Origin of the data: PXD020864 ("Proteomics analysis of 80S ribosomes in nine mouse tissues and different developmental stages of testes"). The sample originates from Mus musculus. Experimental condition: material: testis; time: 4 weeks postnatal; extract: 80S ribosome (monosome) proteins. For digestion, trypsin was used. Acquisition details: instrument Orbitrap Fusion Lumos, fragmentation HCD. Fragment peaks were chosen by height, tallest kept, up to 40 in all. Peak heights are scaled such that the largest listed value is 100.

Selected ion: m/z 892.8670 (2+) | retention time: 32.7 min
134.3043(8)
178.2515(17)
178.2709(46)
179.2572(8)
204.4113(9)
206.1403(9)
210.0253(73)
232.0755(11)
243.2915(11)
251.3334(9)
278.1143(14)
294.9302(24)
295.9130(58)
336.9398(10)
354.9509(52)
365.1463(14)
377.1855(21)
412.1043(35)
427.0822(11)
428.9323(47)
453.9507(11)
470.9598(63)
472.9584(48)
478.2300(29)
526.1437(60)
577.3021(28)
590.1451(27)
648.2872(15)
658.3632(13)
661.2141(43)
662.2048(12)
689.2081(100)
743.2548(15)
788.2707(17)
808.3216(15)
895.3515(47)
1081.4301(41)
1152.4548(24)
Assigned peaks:
m/z 648.2872: y5
m/z 808.3216: y6 +C(+57.02)
m/z 895.3515: y7 +S
m/z 1081.4301: y8 +W
Leading candidate: SVAC(+57.02)NTAWSC(+57.02)GQQC(+57.02)R (fairly high, 90%)
Modified residues: carbamidomethylation on C4, carbamidomethylation on C10 and carbamidomethylation on C14
Formula: C69H109N25O25S3
Matched intensity: 11%
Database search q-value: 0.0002
Source protein: RNA-binding protein 44 (Rbm44, Q3V089)
Residues: 480-494
Taxon: Mus musculus
Precursor neutral mass: 1783.719 Da
Order not fixed by the main ion series: S1-A7, G11-R15